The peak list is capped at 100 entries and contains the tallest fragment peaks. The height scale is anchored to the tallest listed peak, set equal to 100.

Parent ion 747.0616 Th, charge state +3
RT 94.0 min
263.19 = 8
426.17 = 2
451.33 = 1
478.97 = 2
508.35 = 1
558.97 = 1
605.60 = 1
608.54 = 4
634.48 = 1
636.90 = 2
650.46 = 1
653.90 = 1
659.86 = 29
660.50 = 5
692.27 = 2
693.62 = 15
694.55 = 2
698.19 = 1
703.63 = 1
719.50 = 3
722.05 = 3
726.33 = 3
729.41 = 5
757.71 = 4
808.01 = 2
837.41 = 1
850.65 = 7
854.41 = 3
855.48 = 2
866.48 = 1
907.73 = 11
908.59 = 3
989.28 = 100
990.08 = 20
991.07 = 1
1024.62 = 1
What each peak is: 263.19 [y2 +PF], 426.17 [y3 +Y], 726.33 [y5 +WN], 854.41 [y7 +GA], 608.54 [b8^2], 693.62 [b10^2 +GI], 722.05 [b11^2 +G], 757.71 [b12^2 +A], 850.65 [b13^2 +W], 907.73 [b14^2 +N], 989.28 [b15^2 +Y], 855.48 [y7 iso1]
Best candidate: (tmtpro)-REPLGVC(cam)VGIGAWNYPF - 0.99
PTMs: a TMTpro tag on the N-terminus and carbamidomethylation on C7
Chemical formula: C98[13C]7H156N24[15N]2O26S
Monoisotopic mass: 2238.1580 Da
Error: +2.2 ppm
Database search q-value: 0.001
Species: Homo sapiens
Specificity: one end was not made by the enzyme

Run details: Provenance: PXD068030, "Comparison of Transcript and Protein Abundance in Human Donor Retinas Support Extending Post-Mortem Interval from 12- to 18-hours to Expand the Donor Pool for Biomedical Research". This one is from Homo sapiens. The sample: material: retina (macular punch inferior to fovea); mixed in multiplex: post-mortem interval 12 h and 18 h, 7 donors; fraction: high pH fraction 30% acetonitrile. Digestion enzyme: trypsin. Fragmentation by CID; spectra measured on Orbitrap Eclipse. Low-resolution MS/MS; allow 0.5 m/z on fragment masses.